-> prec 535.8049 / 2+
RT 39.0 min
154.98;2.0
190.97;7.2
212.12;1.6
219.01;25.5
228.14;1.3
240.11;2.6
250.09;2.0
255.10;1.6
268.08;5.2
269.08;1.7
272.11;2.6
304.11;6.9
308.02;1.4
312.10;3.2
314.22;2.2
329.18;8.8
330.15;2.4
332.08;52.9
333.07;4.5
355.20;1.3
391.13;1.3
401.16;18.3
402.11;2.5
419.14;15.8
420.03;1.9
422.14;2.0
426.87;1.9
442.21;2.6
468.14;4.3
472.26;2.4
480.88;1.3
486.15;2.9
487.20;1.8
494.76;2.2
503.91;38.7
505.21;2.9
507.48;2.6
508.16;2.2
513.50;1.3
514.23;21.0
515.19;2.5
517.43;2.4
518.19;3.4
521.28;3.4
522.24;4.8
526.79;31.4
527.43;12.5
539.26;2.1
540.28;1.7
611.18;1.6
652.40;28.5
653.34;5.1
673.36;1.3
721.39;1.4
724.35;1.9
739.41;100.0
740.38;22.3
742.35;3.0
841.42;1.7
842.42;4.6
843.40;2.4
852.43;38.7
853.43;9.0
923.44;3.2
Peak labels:
mz,ion
739.41,y(7)
332.08,b(3)
852.43,y(8)
526.79,prec-H2O++
652.40,y(6)
219.01,b(2)
740.38,y(7) iso1
514.23,b(5)-H2O
401.16,b(4)-H2O
419.14,b(4)
853.43,y(8) iso1
329.18,y(3)
190.97,a(2)
304.11,a(3)
653.34,y(6) iso1
522.24,y(5)-NH3
521.28,y(5)-H2O
923.44,y(9)
312.10,y(3)-NH3
742.35,b(7)
442.21,y(4)
272.11,y(2)
515.19,b(5)-H2O iso1
314.22,b(3)-H2O
539.26,y(5)
420.03,b(4) iso1
Proposed peptide: M[+15.9949]ALSLPLGPR (almost certain)
Molecular formula: C47H83N13O13S
Calculated mass: 1069.5954 Da
Mass error: -0.1 ppm
Bonds covered: 8 of 9
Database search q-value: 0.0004
Neutral mass: 1069.595 Da

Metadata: Precursors were fragmented using CID; instrument: Orbitrap Fusion ETD. Fragment m/z values are accurate only to about 0.5. Origin: chemical peptide synthesis.